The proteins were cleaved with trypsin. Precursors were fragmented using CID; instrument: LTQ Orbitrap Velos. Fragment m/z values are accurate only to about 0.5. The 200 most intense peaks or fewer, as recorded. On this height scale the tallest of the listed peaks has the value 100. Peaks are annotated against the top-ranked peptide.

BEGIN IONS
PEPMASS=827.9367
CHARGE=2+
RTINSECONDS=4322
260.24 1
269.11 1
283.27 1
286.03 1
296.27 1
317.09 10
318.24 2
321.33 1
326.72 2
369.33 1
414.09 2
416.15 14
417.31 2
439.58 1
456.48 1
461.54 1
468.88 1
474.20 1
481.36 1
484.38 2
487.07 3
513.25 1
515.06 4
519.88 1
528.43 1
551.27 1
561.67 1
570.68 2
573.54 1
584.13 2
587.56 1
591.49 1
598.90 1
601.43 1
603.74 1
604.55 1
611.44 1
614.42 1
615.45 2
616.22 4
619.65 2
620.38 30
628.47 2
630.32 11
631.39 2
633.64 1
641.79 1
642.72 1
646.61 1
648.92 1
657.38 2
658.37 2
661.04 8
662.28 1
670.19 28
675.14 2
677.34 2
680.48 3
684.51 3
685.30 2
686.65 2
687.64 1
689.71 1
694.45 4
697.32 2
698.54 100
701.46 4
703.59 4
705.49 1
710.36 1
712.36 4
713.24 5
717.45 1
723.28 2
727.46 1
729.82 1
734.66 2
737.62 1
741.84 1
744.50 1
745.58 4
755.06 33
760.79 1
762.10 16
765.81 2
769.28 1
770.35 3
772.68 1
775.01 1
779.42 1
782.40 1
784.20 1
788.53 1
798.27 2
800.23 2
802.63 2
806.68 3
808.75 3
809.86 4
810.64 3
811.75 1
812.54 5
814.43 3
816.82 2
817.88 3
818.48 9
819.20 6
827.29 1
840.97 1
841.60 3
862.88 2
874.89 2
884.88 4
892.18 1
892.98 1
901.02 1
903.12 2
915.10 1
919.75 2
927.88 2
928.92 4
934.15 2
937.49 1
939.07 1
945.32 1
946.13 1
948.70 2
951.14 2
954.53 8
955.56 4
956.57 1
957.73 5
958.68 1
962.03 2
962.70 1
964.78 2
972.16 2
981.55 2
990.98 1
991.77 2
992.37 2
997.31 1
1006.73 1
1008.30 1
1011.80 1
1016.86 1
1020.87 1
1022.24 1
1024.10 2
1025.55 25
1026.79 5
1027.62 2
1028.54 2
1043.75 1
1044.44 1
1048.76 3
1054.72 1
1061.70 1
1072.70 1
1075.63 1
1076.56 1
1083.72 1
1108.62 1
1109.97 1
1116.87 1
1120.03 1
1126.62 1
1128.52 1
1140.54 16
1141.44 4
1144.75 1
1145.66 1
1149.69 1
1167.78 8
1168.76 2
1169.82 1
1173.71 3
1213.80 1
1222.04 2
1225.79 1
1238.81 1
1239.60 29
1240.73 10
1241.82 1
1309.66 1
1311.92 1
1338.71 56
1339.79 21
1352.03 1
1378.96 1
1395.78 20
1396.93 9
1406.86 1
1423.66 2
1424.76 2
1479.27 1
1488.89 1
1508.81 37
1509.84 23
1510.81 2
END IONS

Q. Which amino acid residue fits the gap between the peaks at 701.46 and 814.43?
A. Gap 112.97: leucine or isoleucine (L/I), residue mass 113.08.

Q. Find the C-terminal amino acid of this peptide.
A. Glutamine, symbol Q.

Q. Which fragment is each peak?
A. {"317.09": "y3", "416.15": "y4", "630.32": "y6", "701.46": "y7", "814.43": "y8", "694.45": "b7", "954.53": "b9", "1025.55": "b10", "1140.54": "b11", "1239.60": "b12", "1338.71": "b13", "1395.78": "b14", "1508.81": "b15", "677.34": "b7-17", "417.31": "y4 iso1", "631.39": "y6 iso1", "955.56": "b9 iso1", "1141.44": "b11 iso1", "1240.73": "b12 iso1", "1339.79": "b13 iso1", "1396.93": "b14 iso1", "1509.84": "b15 iso1"}

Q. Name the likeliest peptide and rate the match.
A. LPPPSSDFLADVVGLQ (prob. 0.99)

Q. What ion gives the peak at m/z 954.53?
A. m/z: 954.53 | Ion: b9 | Description: the first 9 residues (LPPPSSDFL), charge 1+

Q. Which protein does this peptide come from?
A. RNA exonuclease 5 (REXO5, Q96IC2), residues 130 to 145.

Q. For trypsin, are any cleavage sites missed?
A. Missed cleavages: none.